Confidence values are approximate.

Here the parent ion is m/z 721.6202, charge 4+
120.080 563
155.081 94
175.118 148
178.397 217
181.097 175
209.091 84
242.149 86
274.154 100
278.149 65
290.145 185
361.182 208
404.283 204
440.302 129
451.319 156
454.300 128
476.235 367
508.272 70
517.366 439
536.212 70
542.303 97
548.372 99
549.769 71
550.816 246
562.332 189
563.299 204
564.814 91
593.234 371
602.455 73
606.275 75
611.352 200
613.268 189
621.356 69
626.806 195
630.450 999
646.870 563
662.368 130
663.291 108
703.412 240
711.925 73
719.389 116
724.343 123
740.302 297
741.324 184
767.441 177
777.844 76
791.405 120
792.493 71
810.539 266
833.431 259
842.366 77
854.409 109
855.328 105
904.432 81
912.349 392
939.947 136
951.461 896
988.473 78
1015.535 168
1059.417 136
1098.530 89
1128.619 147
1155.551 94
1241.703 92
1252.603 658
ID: (tmtpro)-VLLPT(ph)PPC(cam)GALQPGFPLQHDGER
Confidence: 0.99
Chemical formula: C120[13C]7H201N32[15N]2O38PS
Share of listed intensity explained: 50%
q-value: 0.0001
Protein match: Death-inducer obliterator 1 (DIDO1, Q9BTC0)
Location: 1658-1680
Organism: Homo sapiens
Neutral mass: 2882.452 Da
Stretches of unproven order: P4-T5, P7-Q12, H19-D20, G21-E22
Labelled peaks: 175.118 y1, 361.182 y3, 181.097 y3^2, 613.268 y5, 741.324 y6, 854.409 y7, 951.461 y8, 476.235 y8^2, 1098.530 y9, 549.769 y9^2, 1155.551 y10, 1252.603 y11, 626.806 y11^2, 939.947 y17^2, 988.473 y18^2, 404.283 b1, 517.366 b2, 630.450 b3, 810.539 b5-98, 602.455 a3, 155.081 PG internal, 242.149 LQ internal, 120.080 immonium F

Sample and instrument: The material is from Homo sapiens. Experimental condition: extract: phosphopeptide enrichment (Fe-NTA). The digesting enzyme was trypsin. Note that the data were acquired on Orbitrap Fusion Lumos with HCD fragmentation.